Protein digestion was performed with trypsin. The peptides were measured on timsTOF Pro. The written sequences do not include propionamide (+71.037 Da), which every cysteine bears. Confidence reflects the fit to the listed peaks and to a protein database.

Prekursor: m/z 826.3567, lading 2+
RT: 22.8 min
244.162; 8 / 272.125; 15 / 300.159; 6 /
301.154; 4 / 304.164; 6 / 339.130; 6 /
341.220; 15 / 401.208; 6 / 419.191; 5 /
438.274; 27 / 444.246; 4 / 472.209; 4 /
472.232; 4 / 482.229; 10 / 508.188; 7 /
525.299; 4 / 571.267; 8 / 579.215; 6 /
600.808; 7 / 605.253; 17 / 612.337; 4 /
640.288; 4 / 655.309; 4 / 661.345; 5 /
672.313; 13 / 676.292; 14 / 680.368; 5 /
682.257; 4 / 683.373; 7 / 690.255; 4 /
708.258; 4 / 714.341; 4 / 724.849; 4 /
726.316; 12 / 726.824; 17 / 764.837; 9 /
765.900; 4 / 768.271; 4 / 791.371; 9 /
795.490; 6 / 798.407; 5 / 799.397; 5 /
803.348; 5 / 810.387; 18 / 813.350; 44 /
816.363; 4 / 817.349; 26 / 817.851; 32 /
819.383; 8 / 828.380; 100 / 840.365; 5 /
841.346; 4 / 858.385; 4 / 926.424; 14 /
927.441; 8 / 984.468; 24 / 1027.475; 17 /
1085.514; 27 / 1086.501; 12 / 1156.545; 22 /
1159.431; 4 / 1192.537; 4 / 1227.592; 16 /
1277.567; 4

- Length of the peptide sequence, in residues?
  Residues: 14.

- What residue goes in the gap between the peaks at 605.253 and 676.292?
  The two peaks differ by 71.039; this matches alanine (A), residue mass 71.037.

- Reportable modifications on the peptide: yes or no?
  No, nothing to report.

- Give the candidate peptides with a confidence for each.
  1. EACSYTIHAEGDER | 0.99

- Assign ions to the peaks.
  y7 at 813.35, p-NH3 2+ at 817.85, p-H2O 2+ at 817.35, y9 at 1027.48, y12 2+ iso1 at 726.82, y5 at 605.25, y6 at 676.29, y8 at 926.42, y12 2+ at 726.32, y2 at 304.16, y3 at 419.19, b6-H2O at 708.26, y11 at 1277.57

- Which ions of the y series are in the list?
  y2, y3, y5, y6, y7, y8, y9, y11 and y12.

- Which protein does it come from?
  Malonate--CoA ligase ACSF3, mitochondrial (ACSF3, Q4G176), residues 397 to 410.

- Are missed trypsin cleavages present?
  No site was missed.